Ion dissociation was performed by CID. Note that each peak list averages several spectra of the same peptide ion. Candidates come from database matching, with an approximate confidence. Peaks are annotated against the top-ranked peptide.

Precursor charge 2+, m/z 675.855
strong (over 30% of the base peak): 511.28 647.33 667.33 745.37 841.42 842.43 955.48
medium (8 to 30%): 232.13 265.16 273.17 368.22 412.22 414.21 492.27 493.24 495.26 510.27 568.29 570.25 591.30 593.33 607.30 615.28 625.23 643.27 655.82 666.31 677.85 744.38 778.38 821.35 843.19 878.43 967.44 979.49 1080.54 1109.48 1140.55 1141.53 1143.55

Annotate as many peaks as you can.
{"y_5": 647.33, "y_6": 744.38, "y_8": 955.48, "y_10": 1140.55, "b_5": 510.27, "b_6": 607.30, "b_8": 841.42, "b_5-NH3": 493.24, "b_8-H2O++": 412.22, "precursor-NH3++": 667.33}

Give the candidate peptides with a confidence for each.
1. PLGQNPPHTHPR - 99%

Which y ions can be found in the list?
y5, y6, y8 and y10.

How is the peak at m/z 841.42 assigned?
m/z 841.42 is identified as b_8, representing the first 8 residues (PLGQNPPH), charge 1+.